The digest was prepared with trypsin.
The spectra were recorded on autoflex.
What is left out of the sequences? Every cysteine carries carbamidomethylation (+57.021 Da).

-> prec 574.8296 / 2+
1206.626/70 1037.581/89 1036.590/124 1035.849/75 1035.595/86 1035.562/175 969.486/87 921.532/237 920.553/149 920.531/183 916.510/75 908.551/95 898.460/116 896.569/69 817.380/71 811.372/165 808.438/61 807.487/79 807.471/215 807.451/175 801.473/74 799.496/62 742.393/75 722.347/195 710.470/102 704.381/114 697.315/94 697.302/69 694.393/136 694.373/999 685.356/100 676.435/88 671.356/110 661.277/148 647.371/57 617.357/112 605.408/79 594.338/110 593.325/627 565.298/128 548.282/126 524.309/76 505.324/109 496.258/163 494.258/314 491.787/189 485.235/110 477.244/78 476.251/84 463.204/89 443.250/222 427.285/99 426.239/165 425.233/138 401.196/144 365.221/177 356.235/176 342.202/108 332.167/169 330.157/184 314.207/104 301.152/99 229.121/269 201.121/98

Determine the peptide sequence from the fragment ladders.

Taking the precursor at m/z 574.8296 with its charge of 2+, we get a neutral mass of 1147.645 Da.

y ladder as read from the C-terminus, with water plus a proton (19.018) as the base:
y ion 365.221: +346.203 = unidentified residues
y ion 494.258: +129.037 = E
y ion 593.325: +99.067 = V
y ion 694.373: +101.048 = T
y ion 807.471: +113.098 = L/I
y ion 920.553: +113.082 = L/I
y ion 1035.562: +115.009 = D
How far from the last y ion to MH+? 113.09 = L/I

From the N-terminus, the b series, with one proton (1.007) as its origin:
b2 229.121: +228.114 = possibly D + L/I, or E + V
b3 342.202: +113.081 = L/I

Partial sequence: LDLLTVE[346.203]. Read L as L or I.

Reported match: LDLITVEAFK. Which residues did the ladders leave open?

Gap 346.203 -> AFK (346.200)
Peptide mass: 1147.649 Da (calculated).

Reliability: 0.99
Peak assignments:
201.121  a2
229.121  b2
314.207  a3
342.202  b3
365.221  y3
443.250  int. DLIT
476.251  y4-H2O
477.244  y4-NH3
494.258  y4
593.325  y5
694.373  y6
807.471  y7
920.553  y8
1035.562  y9